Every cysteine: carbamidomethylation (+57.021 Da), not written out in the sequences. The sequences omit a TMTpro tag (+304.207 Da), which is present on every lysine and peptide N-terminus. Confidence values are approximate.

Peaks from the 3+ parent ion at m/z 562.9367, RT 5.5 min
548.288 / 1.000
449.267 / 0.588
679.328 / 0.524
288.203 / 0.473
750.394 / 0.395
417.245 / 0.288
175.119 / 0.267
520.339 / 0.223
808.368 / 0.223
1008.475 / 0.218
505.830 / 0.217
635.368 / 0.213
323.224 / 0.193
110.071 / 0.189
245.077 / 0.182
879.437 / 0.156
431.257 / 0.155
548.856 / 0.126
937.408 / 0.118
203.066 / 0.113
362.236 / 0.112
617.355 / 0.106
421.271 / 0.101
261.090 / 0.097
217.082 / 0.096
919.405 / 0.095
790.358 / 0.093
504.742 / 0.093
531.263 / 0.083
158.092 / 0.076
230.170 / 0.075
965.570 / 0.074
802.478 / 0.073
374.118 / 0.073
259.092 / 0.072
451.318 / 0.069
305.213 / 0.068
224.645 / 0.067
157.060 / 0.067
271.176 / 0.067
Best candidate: GSVSDEEMMELR
Certainty: 99%
Cleavages seen: 10 of 11
Protein match: Plastin-2 (LCP1, P13796)
Location: 4-15
Species: Homo sapiens
Measured neutral mass: 1685.788 Da
Order taken from the database: V3-S4
Fragment matches: 158.092 y1-NH3; 175.119 y1; 203.066 int SD; 217.082 int DE-CO; 245.077 int DE; 259.092 int EE; 261.090 int EM; 271.176 y2-NH3; 288.203 y2; 305.213 intact tag; 362.236 b1; 374.118 int DEE; 417.245 y3; 421.271 a2; 431.257 b2-H2O; 449.267 b2; 520.339 a3; 531.263 y4-NH3; 548.288 y4; 617.355 b4-H2O; 635.368 b4; 679.328 y5; 750.394 b5; 790.358 y6-H2O; 808.368 y6; 879.437 b6; 919.405 y7-H2O; 937.408 y7; 1008.475 b7

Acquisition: Sample source (organism): Homo sapiens. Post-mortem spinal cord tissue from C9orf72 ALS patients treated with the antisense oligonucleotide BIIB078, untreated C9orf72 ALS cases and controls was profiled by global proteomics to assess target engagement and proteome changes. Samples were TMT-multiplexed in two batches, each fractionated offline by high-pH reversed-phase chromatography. The sample: run type: fraction series; material: spinal cord tissue; extract: high-pH reversed-phase peptide fraction; fraction: 28. Enzymatic digestion was performed using trypsin. MS/MS on Orbitrap Astral, fragmentation by HCD.